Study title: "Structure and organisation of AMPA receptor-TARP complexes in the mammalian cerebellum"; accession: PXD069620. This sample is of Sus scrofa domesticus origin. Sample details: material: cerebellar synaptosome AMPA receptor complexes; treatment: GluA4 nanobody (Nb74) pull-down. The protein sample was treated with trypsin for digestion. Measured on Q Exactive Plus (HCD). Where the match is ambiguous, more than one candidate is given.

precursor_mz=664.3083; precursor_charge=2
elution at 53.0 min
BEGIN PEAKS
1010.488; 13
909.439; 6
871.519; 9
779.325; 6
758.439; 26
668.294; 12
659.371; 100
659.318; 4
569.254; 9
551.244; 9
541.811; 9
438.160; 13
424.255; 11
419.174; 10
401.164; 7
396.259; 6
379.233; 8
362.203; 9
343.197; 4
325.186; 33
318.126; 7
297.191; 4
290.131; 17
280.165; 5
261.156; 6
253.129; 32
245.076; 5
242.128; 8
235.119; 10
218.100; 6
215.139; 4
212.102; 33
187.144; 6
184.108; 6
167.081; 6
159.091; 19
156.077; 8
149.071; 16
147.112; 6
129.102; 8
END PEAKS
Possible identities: {"WMTIQSAEQPH": "99%"}
Mods: none | Calculated mass: 1326.6027 Da | Precursor error: -0.5 ppm | Matched intensity: 36% | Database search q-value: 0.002 | Species: Sus scrofa | Order not fixed by the main ion series: W1-M2, I4-Q5, S6-Q9
Matched peaks: 156.077 = y1 | 159.091 = immonium W | 235.119 = y2-18 | 253.129 = y2 | 290.131 = a2 | 318.126 = b2 | 325.186 = internal-TIQ-18 | 343.197 = internal-TIQ | 401.164 = b3-18 | 419.174 = b3 | 668.294 = y6 | 779.325 = y7-17 | 909.439 = y8 | 1010.488 = y9